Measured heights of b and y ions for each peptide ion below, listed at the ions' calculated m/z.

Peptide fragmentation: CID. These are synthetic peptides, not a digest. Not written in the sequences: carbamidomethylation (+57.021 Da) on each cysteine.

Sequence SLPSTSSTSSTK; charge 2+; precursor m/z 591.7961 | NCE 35
{"mz": 201.123, "int": 7} b2+
{"mz": 248.160, "int": 1} y2+
{"mz": 298.176, "int": 1} b3+
{"mz": 305.656, "int": 1} y6++
{"mz": 335.193, "int": 2} y3+
{"mz": 349.172, "int": 1} y7++
{"mz": 385.208, "int": 1} b4+
{"mz": 399.696, "int": 1} y8++
{"mz": 422.225, "int": 2} y4+
{"mz": 443.212, "int": 1} y9++
{"mz": 491.738, "int": 100} y10++
{"mz": 523.272, "int": 2} y5+
{"mz": 548.280, "int": 1} y11++
{"mz": 610.304, "int": 5} y6+
{"mz": 660.320, "int": 1} b7+
{"mz": 697.336, "int": 8} y7+
{"mz": 761.368, "int": 1} b8+
{"mz": 798.384, "int": 5} y8+
{"mz": 848.400, "int": 1} b9+
{"mz": 885.416, "int": 5} y9+
{"mz": 935.432, "int": 1} b10+
{"mz": 982.469, "int": 58} y10+
{"mz": 1036.479, "int": 1} b11+

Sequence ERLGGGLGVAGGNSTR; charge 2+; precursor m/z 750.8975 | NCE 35
{"mz": 276.167, "int": 2} y2+
{"mz": 286.151, "int": 5} b2+
{"mz": 363.199, "int": 3} y3+
{"mz": 381.199, "int": 1} y8++
{"mz": 399.235, "int": 2} b3+
{"mz": 420.240, "int": 1} b9++
{"mz": 456.257, "int": 2} b4+
{"mz": 466.251, "int": 2} y10++
{"mz": 477.242, "int": 2} y4+
{"mz": 484.270, "int": 1} b11++
{"mz": 513.278, "int": 3} b5+
{"mz": 523.273, "int": 2} y12++
{"mz": 534.263, "int": 3} y5+
{"mz": 570.299, "int": 4} b6+
{"mz": 591.284, "int": 11} y6+
{"mz": 608.326, "int": 2} y14++
{"mz": 613.318, "int": 3} b14++
{"mz": 662.322, "int": 23} y7+
{"mz": 683.383, "int": 5} b7+
{"mz": 686.376, "int": 100} y15++
{"mz": 740.405, "int": 2} b8+
{"mz": 761.390, "int": 5} y8+
{"mz": 818.411, "int": 20} y9+
{"mz": 839.473, "int": 10} b9+
{"mz": 910.510, "int": 11} b10+
{"mz": 931.496, "int": 5} y10+
{"mz": 967.532, "int": 3} b11+
{"mz": 988.517, "int": 6} y11+
{"mz": 1024.553, "int": 4} b12+
{"mz": 1045.538, "int": 7} y12+
{"mz": 1102.560, "int": 13} y13+
{"mz": 1138.596, "int": 5} b13+
{"mz": 1215.644, "int": 16} y14+
{"mz": 1225.628, "int": 3} b14+
{"mz": 1326.676, "int": 8} b15+
{"mz": 1371.745, "int": 1} y15+

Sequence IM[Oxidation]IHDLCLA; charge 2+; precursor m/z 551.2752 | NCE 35
{"mz": 203.139, "int": 14} y2+
{"mz": 261.127, "int": 6} b2+
{"mz": 363.170, "int": 4} y3+
{"mz": 370.194, "int": 1} b6++
{"mz": 374.211, "int": 4} b3+
{"mz": 450.209, "int": 51} b7++
{"mz": 476.254, "int": 9} y4+
{"mz": 506.751, "int": 100} b8++
{"mz": 511.270, "int": 8} b4+
{"mz": 626.297, "int": 4} b5+
{"mz": 728.340, "int": 5} y6+
{"mz": 739.381, "int": 10} b6+
{"mz": 841.424, "int": 7} y7+
{"mz": 899.411, "int": 45} b7+
{"mz": 988.459, "int": 1} y8+
{"mz": 1012.495, "int": 1} b8+

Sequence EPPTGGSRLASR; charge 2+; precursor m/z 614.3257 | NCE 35
{"mz": 175.119, "int": 1} y1+
{"mz": 227.103, "int": 1} b2+
{"mz": 262.151, "int": 1} y2+
{"mz": 324.155, "int": 1} b3+
{"mz": 333.188, "int": 1} y3+
{"mz": 345.206, "int": 1} y6++
{"mz": 373.717, "int": 1} y7++
{"mz": 402.228, "int": 1} y8++
{"mz": 425.203, "int": 1} b4+
{"mz": 446.272, "int": 1} y4+
{"mz": 448.235, "int": 1} b9++
{"mz": 452.752, "int": 1} y9++
{"mz": 482.225, "int": 1} b5+
{"mz": 501.278, "int": 2} y10++
{"mz": 527.270, "int": 1} b11++
{"mz": 539.246, "int": 1} b6+
{"mz": 549.804, "int": 100} y11++
{"mz": 602.373, "int": 1} y5+
{"mz": 626.278, "int": 1} b7+
{"mz": 689.405, "int": 1} y6+
{"mz": 746.427, "int": 1} y7+
{"mz": 782.379, "int": 1} b8+
{"mz": 803.448, "int": 1} y8+
{"mz": 895.463, "int": 1} b9+
{"mz": 904.496, "int": 1} y9+
{"mz": 966.500, "int": 1} b10+
{"mz": 1001.549, "int": 1} y10+
{"mz": 1053.532, "int": 1} b11+
{"mz": 1098.601, "int": 1} y11+

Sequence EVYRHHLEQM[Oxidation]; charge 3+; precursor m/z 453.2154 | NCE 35
{"mz": 166.053, "int": 27} y1+
{"mz": 229.118, "int": 1} b2+
{"mz": 294.112, "int": 6} y2+
{"mz": 337.152, "int": 1} y5++
{"mz": 343.174, "int": 1} b5++
{"mz": 392.182, "int": 13} b3+
{"mz": 405.682, "int": 8} y6++
{"mz": 423.154, "int": 9} y3+
{"mz": 468.246, "int": 3} b7++
{"mz": 483.732, "int": 2} y7++
{"mz": 532.767, "int": 18} b8++
{"mz": 536.238, "int": 1} y4+
{"mz": 548.283, "int": 1} b4+
{"mz": 565.264, "int": 12} y8++
{"mz": 596.797, "int": 100} b9++
{"mz": 614.798, "int": 1} y9++
{"mz": 673.297, "int": 1} y5+
{"mz": 685.342, "int": 1} b5+
{"mz": 822.401, "int": 1} b6+

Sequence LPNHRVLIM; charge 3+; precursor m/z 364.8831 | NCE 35
{"mz": 150.058, "int": 13} y1+
{"mz": 211.144, "int": 1} b2+
{"mz": 231.627, "int": 1} b4++
{"mz": 263.142, "int": 2} y2+
{"mz": 309.677, "int": 1} b5++
{"mz": 316.202, "int": 1} y5++
{"mz": 325.187, "int": 1} b3+
{"mz": 359.211, "int": 2} b6++
{"mz": 376.226, "int": 1} y3+
{"mz": 384.731, "int": 1} y6++
{"mz": 415.753, "int": 10} b7++
{"mz": 441.753, "int": 1} y7++
{"mz": 472.295, "int": 100} b8++
{"mz": 475.295, "int": 1} y4+
{"mz": 490.279, "int": 22} y8++
{"mz": 618.347, "int": 1} b5+
{"mz": 631.396, "int": 1} y5+
{"mz": 717.415, "int": 1} b6+
{"mz": 830.500, "int": 1} b7+

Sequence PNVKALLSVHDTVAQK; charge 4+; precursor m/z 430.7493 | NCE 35
{"mz": 138.089, "int": 1} y2++
{"mz": 147.113, "int": 6} y1+
{"mz": 212.103, "int": 18} b2+
{"mz": 220.137, "int": 4} b4++
{"mz": 223.142, "int": 1} y4++
{"mz": 255.655, "int": 5} b5++
{"mz": 273.666, "int": 2} y5++
{"mz": 275.171, "int": 2} y2+
{"mz": 311.171, "int": 17} b3+
{"mz": 312.197, "int": 20} b6++
{"mz": 331.179, "int": 2} y6++
{"mz": 346.208, "int": 23} y3+
{"mz": 353.882, "int": 30} b10+++
{"mz": 366.536, "int": 5} y10+++
{"mz": 368.739, "int": 16} b7++
{"mz": 392.224, "int": 65} b11+++
{"mz": 399.709, "int": 21} y7++
{"mz": 404.231, "int": 7} y11+++
{"mz": 412.255, "int": 10} b8++
{"mz": 425.907, "int": 1} b12+++
{"mz": 439.266, "int": 14} b4+
{"mz": 445.277, "int": 18} y4+
{"mz": 449.243, "int": 5} y8++
{"mz": 458.930, "int": 5} b13+++
{"mz": 461.790, "int": 5} b9++
{"mz": 470.609, "int": 2} y13+++
{"mz": 482.609, "int": 7} b14+++
{"mz": 492.759, "int": 43} y9++
{"mz": 503.631, "int": 33} y14+++
{"mz": 510.303, "int": 6} b5+
{"mz": 525.295, "int": 4} b15+++
{"mz": 530.319, "int": 16} b10++
{"mz": 541.646, "int": 100} y15+++
{"mz": 546.325, "int": 23} y5+
{"mz": 549.301, "int": 93} y10++
{"mz": 587.833, "int": 3} b11++
{"mz": 605.843, "int": 10} y11++
{"mz": 623.388, "int": 7} b6+
{"mz": 638.356, "int": 12} b12++
{"mz": 641.362, "int": 27} y12++
{"mz": 661.352, "int": 27} y6+
{"mz": 687.891, "int": 18} b13++
{"mz": 705.409, "int": 8} y13++
{"mz": 723.409, "int": 25} b14++
{"mz": 736.472, "int": 3} b7+
{"mz": 754.943, "int": 1} y14++
{"mz": 787.438, "int": 1} b15++
{"mz": 798.410, "int": 5} y7+
{"mz": 823.504, "int": 3} b8+
{"mz": 897.479, "int": 1} y8+
{"mz": 922.572, "int": 1} b9+
{"mz": 984.511, "int": 1} y9+
{"mz": 1059.631, "int": 1} b10+
{"mz": 1097.595, "int": 1} y10+
{"mz": 1210.679, "int": 1} y11+

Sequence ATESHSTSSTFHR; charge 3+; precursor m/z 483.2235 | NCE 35
{"mz": 156.593, "int": 3} y2++
{"mz": 173.092, "int": 17} b2+
{"mz": 175.119, "int": 12} y1+
{"mz": 230.127, "int": 2} y3++
{"mz": 280.651, "int": 4} y4++
{"mz": 302.135, "int": 2} b3+
{"mz": 312.178, "int": 18} y2+
{"mz": 324.167, "int": 11} y5++
{"mz": 367.683, "int": 11} y6++
{"mz": 389.167, "int": 6} b4+
{"mz": 401.172, "int": 7} b8++
{"mz": 418.206, "int": 14} y7++
{"mz": 444.688, "int": 8} b9++
{"mz": 459.246, "int": 80} y3+
{"mz": 461.723, "int": 57} y8++
{"mz": 495.212, "int": 3} b10++
{"mz": 526.226, "int": 6} b5+
{"mz": 530.252, "int": 15} y9++
{"mz": 560.294, "int": 19} y4+
{"mz": 573.768, "int": 55} y10++
{"mz": 613.258, "int": 6} b6+
{"mz": 637.276, "int": 18} b12++
{"mz": 638.289, "int": 100} y11++
{"mz": 647.326, "int": 13} y5+
{"mz": 688.813, "int": 20} y12++
{"mz": 714.305, "int": 3} b7+
{"mz": 734.358, "int": 10} y6+
{"mz": 801.337, "int": 4} b8+
{"mz": 835.406, "int": 3} y7+
{"mz": 888.369, "int": 3} b9+
{"mz": 922.438, "int": 4} y8+
{"mz": 989.417, "int": 2} b10+

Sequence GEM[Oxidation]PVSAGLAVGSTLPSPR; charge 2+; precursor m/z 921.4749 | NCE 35
{"mz": 272.172, "int": 3} y2+
{"mz": 334.107, "int": 6} b3+
{"mz": 359.204, "int": 4} y3+
{"mz": 431.159, "int": 2} b4+
{"mz": 456.257, "int": 80} y4+
{"mz": 457.259, "int": 17} y9++
{"mz": 530.228, "int": 14} b5+
{"mz": 549.319, "int": 1} y11++
{"mz": 569.341, "int": 31} y5+
{"mz": 617.260, "int": 8} b6+
{"mz": 670.388, "int": 19} y6+
{"mz": 688.297, "int": 23} b7+
{"mz": 706.399, "int": 1} y15++
{"mz": 745.319, "int": 7} b8+
{"mz": 754.925, "int": 26} y16++
{"mz": 757.420, "int": 31} y7+
{"mz": 814.442, "int": 100} y8+
{"mz": 828.443, "int": 21} y17++
{"mz": 858.403, "int": 28} b9+
{"mz": 892.964, "int": 5} y18++
{"mz": 913.510, "int": 34} y9+
{"mz": 929.440, "int": 5} b10+
{"mz": 984.547, "int": 62} y10+
{"mz": 1028.508, "int": 60} b11+
{"mz": 1085.530, "int": 19} b12+
{"mz": 1097.631, "int": 15} y11+
{"mz": 1154.653, "int": 75} y12+
{"mz": 1172.562, "int": 10} b13+
{"mz": 1225.690, "int": 24} y13+
{"mz": 1273.609, "int": 10} b14+
{"mz": 1312.722, "int": 54} y14+
{"mz": 1386.693, "int": 45} b15+
{"mz": 1411.790, "int": 2} y15+
{"mz": 1483.746, "int": 4} b16+
{"mz": 1508.843, "int": 37} y16+
{"mz": 1570.778, "int": 8} b17+
{"mz": 1655.879, "int": 1} y17+
{"mz": 1667.831, "int": 2} b18+